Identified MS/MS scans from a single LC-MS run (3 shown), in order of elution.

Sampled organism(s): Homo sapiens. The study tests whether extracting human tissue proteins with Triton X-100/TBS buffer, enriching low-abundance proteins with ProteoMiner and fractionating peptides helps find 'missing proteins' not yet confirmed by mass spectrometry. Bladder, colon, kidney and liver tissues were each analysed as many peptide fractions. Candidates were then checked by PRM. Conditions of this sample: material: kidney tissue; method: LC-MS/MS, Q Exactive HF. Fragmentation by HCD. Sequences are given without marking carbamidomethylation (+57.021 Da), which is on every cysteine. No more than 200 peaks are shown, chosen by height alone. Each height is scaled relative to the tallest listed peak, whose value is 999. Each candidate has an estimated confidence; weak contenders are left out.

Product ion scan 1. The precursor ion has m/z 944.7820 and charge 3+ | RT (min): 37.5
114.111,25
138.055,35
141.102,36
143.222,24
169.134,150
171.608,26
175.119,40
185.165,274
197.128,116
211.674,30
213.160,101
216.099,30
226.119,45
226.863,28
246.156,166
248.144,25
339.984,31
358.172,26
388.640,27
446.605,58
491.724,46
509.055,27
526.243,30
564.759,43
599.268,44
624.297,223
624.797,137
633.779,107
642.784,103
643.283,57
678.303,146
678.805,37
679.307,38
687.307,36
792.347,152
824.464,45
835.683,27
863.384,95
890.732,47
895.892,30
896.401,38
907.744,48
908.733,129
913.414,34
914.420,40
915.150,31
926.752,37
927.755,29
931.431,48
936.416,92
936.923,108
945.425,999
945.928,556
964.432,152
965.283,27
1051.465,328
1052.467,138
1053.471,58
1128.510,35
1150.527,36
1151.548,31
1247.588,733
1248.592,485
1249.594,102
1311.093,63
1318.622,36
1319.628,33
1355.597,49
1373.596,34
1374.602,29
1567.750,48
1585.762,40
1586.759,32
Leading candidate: VIPQYHSSVNSAGSSAPVSTANSTEDAR
Match probability: 90%
Labelled peaks:
ion	m/z
internal-PV-CO	169.134
y1	175.119
a2	185.165
internal-PV	197.128
b2	213.160
internal-SAG	216.099
internal-PQ	226.119
y2	246.156
internal-PQYH	526.243
y12 2+	624.297
y12 2+ iso1	624.797
y6	678.303
y6 iso1	679.307
y7	792.347
y8	863.384
y9	964.432
y10	1051.465
y10 iso1	1052.467
y10 iso2	1053.471
y11	1150.527
y12	1247.588
y12 iso1	1248.592
y12 iso2	1249.594
y13	1318.622
y13 iso1	1319.628
b16-H2O	1567.750
b16	1585.762
b16 iso1	1586.759

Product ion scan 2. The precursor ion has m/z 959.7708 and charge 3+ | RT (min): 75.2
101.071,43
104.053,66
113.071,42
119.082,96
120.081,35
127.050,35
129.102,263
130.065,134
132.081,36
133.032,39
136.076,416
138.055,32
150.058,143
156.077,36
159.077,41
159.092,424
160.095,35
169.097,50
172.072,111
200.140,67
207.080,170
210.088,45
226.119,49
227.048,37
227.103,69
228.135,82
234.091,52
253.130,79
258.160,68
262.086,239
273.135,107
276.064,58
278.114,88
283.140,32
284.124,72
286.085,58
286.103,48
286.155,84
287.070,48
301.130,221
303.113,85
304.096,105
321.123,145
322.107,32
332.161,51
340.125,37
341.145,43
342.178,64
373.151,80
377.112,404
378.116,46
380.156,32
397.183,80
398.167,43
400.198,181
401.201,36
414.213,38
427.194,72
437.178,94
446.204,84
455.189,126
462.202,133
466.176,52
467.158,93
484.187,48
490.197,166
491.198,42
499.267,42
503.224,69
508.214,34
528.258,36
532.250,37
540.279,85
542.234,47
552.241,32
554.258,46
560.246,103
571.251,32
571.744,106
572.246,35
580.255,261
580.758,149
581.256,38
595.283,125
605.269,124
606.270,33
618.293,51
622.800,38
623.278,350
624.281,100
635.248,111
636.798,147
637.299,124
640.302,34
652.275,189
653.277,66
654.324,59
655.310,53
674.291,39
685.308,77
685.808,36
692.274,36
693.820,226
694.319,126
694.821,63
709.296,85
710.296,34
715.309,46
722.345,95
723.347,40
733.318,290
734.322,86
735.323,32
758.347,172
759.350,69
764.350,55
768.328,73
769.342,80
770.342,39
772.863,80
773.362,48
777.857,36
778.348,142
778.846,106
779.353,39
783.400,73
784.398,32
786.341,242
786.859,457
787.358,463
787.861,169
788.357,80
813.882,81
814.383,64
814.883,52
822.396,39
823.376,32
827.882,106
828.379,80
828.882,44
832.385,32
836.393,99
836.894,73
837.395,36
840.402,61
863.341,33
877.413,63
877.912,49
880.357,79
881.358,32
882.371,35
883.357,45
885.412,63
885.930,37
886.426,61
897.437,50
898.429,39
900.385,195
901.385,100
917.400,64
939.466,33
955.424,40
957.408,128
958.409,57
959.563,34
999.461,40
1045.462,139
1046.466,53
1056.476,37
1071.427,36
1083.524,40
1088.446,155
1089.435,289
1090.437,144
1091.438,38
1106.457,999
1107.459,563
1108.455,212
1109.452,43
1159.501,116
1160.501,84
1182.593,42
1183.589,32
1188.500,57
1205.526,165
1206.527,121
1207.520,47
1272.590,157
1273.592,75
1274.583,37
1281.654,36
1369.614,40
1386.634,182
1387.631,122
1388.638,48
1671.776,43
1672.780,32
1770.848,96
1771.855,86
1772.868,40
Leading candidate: TCDIKDPSQNINWVVPEGGGGPAYNGM as its M+1 isotope
Match probability: 90%
Labelled peaks:
ion	m/z
imm(Q)	101.071
imm(M)	104.053
imm(Y)	136.076
y1	150.058
imm(W)	159.092
imm(W) iso1	160.095
internal-PA	169.097
internal-NG	172.072
internal-NI-CO	200.140
y2	207.080
internal-GPA	226.119
internal-PE	227.103
internal-NI	228.135
a2	234.091
internal-WV-CO	258.160
b2	262.086
internal-NW-CO	273.135
internal-CD	276.064
internal-YN	278.114
internal-GGPA	283.140
internal-PEG	284.124
internal-WV	286.155
internal-NW	301.130
y3-H2O	303.113
y3-NH3	304.096
y3	321.123
internal-PAY	332.161
internal-PEGG	341.145
internal-NIN	342.178
b3	377.112
b3 iso1	378.116
internal-PEGGG	398.167
internal-NWV	400.198
internal-NWV iso1	401.201
internal-INW	414.213
internal-PSQN	427.194
internal-PAYN	446.204
internal-PEGGGG	455.189
a4	462.202
y4-H2O	466.176
y4-NH3	467.158
y4	484.187
b4	490.197
b4 iso1	491.198
internal-NWVV	499.267
internal-PAYNG	503.224
internal-NINW	528.258
internal-PSQNI	540.279
b10-H2O 2+	571.251
b10-NH3 2+	571.744
b10-NH3 2+ iso1	572.246
b10 2+	580.255
b10 2+ iso1	580.758
b10 2+ iso2	581.256
b5	618.293
y6-NH3	635.248
b11 2+	636.798
b11 2+ iso1	637.299
y6	652.275
y6 iso1	653.277
internal-PSQNIN	654.324
b12-NH3 2+	685.308
b12-NH3 2+ iso1	685.808
y7-NH3	692.274
b12 2+	693.820
b12 2+ iso1	694.319
b12 2+ iso2	694.821
y7	709.296
y7 iso1	710.296
b6-H2O	715.309
b6	733.318
b6 iso1	734.322
b6 iso2	735.323
b13-H2O 2+	777.857
b13-NH3 2+	778.348
b13-NH3 2+ iso1	778.846
b13-NH3 2+ iso2	779.353
b13 2+	786.859
b13 2+ iso1	787.358
b13 2+ iso2	787.861
b13 2+ iso3	788.357
b14-NH3 2+	827.882
b14-NH3 2+ iso1	828.379
b14-NH3 2+ iso2	828.882
b14 2+	836.393
b14 2+ iso1	836.894
b14 2+ iso2	837.395
y10-NH3	863.341
b15-NH3 2+	877.413
b15-NH3 2+ iso1	877.912
y10	880.357
y10 iso1	881.358
b15 2+	885.930
b15 2+ iso1	886.426
b8-NH3	900.385
b8-NH3 iso1	901.385
b8	917.400
b9	1045.462
b9 iso1	1046.466
y12-H2O	1088.446
y12-NH3	1089.435
y12-NH3 iso1	1090.437
y12-NH3 iso2	1091.438
y12	1106.457
y12 iso1	1107.459
y12 iso2	1108.455
y12 iso3	1109.452
b10	1159.501
b10 iso1	1160.501
y13-NH3	1188.500
y13	1205.526
y13 iso1	1206.527
y13 iso2	1207.520
b11	1272.590
b11 iso1	1273.592
b12-NH3	1369.614
b12	1386.634
b12 iso1	1387.631
b12 iso2	1388.638
b14	1671.776
b14 iso1	1672.780
b15	1770.848
b15 iso1	1771.855
b15 iso2	1772.868

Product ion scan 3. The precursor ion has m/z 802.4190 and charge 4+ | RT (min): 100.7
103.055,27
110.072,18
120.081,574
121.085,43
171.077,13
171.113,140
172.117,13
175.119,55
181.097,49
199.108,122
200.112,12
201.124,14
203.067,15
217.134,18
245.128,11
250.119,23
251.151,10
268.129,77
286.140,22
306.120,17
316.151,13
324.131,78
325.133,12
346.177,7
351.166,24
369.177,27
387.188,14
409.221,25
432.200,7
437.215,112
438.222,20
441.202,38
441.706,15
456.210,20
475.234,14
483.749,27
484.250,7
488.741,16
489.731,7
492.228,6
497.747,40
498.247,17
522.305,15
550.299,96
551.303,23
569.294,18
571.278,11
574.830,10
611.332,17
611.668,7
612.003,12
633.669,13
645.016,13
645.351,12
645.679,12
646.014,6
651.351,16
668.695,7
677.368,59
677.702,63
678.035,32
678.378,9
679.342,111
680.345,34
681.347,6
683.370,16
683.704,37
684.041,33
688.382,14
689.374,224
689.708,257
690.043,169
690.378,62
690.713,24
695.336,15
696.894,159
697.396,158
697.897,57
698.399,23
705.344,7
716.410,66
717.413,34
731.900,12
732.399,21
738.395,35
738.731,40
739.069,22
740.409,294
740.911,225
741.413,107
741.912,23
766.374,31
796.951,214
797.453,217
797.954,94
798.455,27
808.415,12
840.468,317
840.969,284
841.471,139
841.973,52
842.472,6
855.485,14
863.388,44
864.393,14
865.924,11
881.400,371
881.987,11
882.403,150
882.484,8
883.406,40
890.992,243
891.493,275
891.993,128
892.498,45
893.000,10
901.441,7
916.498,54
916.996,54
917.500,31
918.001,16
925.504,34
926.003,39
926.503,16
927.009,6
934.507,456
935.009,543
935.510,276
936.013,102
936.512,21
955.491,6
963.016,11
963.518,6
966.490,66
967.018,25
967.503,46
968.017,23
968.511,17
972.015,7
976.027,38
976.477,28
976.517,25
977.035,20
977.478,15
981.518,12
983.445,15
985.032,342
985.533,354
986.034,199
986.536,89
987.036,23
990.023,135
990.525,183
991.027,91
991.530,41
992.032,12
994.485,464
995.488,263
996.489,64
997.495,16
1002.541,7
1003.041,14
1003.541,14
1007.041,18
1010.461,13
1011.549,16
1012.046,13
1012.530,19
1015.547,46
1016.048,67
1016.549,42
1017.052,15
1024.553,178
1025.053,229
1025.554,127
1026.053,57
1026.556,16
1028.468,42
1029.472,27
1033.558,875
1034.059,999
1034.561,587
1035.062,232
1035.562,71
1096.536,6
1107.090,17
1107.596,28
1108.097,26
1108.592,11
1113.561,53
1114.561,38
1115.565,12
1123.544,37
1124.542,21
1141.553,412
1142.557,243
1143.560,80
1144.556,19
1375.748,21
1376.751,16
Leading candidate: GEHLLESDLFPTSTSLSPFYLRPPSFLR
Match probability: 99%
Labelled peaks:
ion	m/z
imm(H)	110.072
imm(F)	120.081
imm(F) iso1	121.085
internal-PT-CO	171.113
internal-PT-CO iso1	172.117
y1	175.119
internal-PT-H2O	181.097
internal-PT	199.108
internal-PT iso1	200.112
internal-SL	201.124
internal-SD	203.067
internal-FP-CO	217.134
internal-FP	245.128
internal-HL	251.151
internal-PTS-H2O	268.129
internal-PTS	286.140
b3-H2O	306.120
internal-SDL	316.151
b3	324.131
b3 iso1	325.133
internal-FPT	346.177
internal-PTST	387.188
a4	409.221
b8-H2O 2+	432.200
b4	437.215
b4 iso1	438.222
b8 2+	441.202
b8 2+ iso1	441.706
b9-H2O 2+	488.741
b9 2+	497.747
b9 2+ iso1	498.247
y4	522.305
b5	550.299
b5 iso1	551.303
b10 2+	571.278
y9 2+	574.830
a6	651.351
b6	679.342
b6 iso1	680.345
b6 iso2	681.347
y11-NH3 2+	688.382
y18 3+	689.374
y18 3+ iso1	689.708
y18 3+ iso2	690.043
y18 3+ iso3	690.378
y11 2+	696.894
y11 2+ iso1	697.396
y11 2+ iso2	697.897
y11 2+ iso3	698.399
y6	716.410
y6 iso1	717.413
y12-NH3 2+	731.900
y12-NH3 2+ iso1	732.399
y19 3+	738.395
y19 3+ iso1	738.731
y19 3+ iso2	739.069
y12 2+	740.409
y12 2+ iso1	740.911
y12 2+ iso2	741.413
y12 2+ iso3	741.912
b7	766.374
y13 2+	796.951
y13 2+ iso1	797.453
y13 2+ iso2	797.954
y13 2+ iso3	798.455
y14 2+	840.468
y14 2+ iso1	840.969
y14 2+ iso2	841.471
y14 2+ iso3	841.973
y7-NH3	855.485
b8-H2O	863.388
b8-H2O iso1	864.393
b8	881.400
y15-H2O 2+	881.987
b8 iso1	882.403
y15-H2O 2+ iso1	882.484
b8 iso2	883.406
y15 2+	890.992
y15 2+ iso1	891.493
y15 2+ iso2	891.993
y15 2+ iso3	892.498
y16-H2O 2+	925.504
y16-H2O 2+ iso1	926.003
y16-H2O 2+ iso2	926.503
y16-H2O 2+ iso3	927.009
y16 2+	934.507
y16 2+ iso1	935.009
y16 2+ iso2	935.510
y16 2+ iso3	936.013
a9	966.490
y17-H2O 2+	976.027
b9-H2O	976.477
y17-NH3 2+	976.517
b9-H2O iso1	977.478
y17 2+	985.032
y17 2+ iso1	985.533
y17 2+ iso2	986.034
y17 2+ iso3	986.536
b9	994.485
b9 iso1	995.488
b9 iso2	996.489
b9 iso3	997.495
y18-H2O 2+	1024.553
y18-H2O 2+ iso1	1025.053
y18-H2O 2+ iso2	1025.554
y18-H2O 2+ iso3	1026.053
y18 2+	1033.558
y18 2+ iso1	1034.059
y18 2+ iso2	1034.561
y18 2+ iso3	1035.062
y19 2+	1107.090
y19 2+ iso1	1107.596
y19 2+ iso2	1108.097
y19 2+ iso3	1108.592
a10	1113.561
a10 iso1	1114.561
a10 iso2	1115.565
b10-H2O	1123.544
b10-H2O iso1	1124.542
b10	1141.553
b10 iso1	1142.557
b10 iso2	1143.560
b10 iso3	1144.556
y11-NH3	1375.748
y11-NH3 iso1	1376.751